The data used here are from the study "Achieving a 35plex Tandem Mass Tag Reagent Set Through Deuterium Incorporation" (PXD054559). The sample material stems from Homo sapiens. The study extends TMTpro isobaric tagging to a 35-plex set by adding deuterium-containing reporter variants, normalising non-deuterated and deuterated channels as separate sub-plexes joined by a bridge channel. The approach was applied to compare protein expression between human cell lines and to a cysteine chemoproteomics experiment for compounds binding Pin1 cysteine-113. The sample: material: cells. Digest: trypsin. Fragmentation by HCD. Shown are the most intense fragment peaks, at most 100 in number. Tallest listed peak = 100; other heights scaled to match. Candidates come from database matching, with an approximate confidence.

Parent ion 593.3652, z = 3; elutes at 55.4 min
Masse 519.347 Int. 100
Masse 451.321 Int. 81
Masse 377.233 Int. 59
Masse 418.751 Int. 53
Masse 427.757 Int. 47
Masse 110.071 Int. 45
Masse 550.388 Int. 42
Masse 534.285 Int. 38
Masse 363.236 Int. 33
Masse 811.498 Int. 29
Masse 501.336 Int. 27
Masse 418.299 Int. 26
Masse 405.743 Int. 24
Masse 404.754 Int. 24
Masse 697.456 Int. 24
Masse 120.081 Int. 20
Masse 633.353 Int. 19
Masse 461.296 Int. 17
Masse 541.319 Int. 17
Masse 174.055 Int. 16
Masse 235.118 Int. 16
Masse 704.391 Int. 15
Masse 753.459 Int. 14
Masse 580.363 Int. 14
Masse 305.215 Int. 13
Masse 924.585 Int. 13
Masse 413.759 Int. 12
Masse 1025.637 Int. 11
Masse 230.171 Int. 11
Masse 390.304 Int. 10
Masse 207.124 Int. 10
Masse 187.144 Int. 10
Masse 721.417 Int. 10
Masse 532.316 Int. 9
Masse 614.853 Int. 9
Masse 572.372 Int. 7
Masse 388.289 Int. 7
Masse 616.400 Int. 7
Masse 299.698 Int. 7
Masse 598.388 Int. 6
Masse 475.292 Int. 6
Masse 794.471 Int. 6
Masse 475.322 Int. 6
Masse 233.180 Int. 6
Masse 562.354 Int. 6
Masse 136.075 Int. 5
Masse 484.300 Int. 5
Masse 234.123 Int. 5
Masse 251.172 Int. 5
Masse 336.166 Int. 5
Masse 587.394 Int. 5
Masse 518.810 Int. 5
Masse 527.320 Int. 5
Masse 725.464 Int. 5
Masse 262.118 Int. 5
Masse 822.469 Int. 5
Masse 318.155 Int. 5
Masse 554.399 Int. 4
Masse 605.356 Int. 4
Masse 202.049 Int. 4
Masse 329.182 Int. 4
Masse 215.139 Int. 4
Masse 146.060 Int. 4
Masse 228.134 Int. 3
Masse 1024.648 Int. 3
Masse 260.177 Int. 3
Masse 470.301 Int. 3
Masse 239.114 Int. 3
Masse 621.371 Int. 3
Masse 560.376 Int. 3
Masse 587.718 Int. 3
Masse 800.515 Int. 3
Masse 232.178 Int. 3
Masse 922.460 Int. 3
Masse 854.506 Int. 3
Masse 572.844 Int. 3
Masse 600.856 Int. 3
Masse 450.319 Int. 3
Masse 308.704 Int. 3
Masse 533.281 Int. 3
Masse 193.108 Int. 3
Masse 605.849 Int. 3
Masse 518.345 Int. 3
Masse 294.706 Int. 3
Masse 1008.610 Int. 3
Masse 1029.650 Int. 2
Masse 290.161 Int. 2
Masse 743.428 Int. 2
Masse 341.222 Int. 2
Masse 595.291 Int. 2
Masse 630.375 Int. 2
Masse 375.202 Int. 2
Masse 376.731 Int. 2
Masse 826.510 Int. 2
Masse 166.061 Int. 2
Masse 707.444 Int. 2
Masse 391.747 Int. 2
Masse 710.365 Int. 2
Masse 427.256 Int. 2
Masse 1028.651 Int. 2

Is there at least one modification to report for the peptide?
Reportable modification: yes; a TMTpro tag on the N-terminus and a TMTpro tag on K10.

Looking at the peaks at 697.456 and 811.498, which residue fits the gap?
Gap 114.042: asparagine (N), residue mass 114.043.

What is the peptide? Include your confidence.
[TMTpro]-ITPHTLNFVK[TMTpro] (high, 99%)

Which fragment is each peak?
imm. H (110.07), imm. F (120.08), int. TL-CO (187.14), int. PH-CO (207.12), int. TL (215.14), int. LN (228.13), int. NF-CO (234.12), int. PH (235.12), int. HT (239.11), int. NF (262.12), whole tag (305.22), int. TPH-H2O (318.16), int. TLN (329.18), int. TPH (336.17), int. LNF (375.20), b4(2+) (377.23), a1 (390.30), b1 (418.30), b5-H2O(2+) (418.75), b5(2+) (427.76), y1 (451.32), b6-H2O(2+) (475.29), b6(2+) (484.30), b2-H2O (501.34), b2 (519.35), b7-H2O(2+) (532.32), b7(2+) (541.32), y2 (550.39), y7-H2O(2+) (572.84), b3-H2O (598.39), b8-H2O(2+) (605.85), b8(2+) (614.85), b3 (616.40), y8-H2O(2+) (621.37), y8(2+) (630.38), y3 (697.46), int. PHTLNF (710.37), a4 (725.46), b4 (753.46), y4-NH3 (794.47), y4 (811.50), a5 (826.51), b5 (854.51), y5 (924.59), y6-NH3 (1008.61), y6 (1025.64)

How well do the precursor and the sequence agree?
The expected m/z is 593.3655, making the error -0.5 ppm.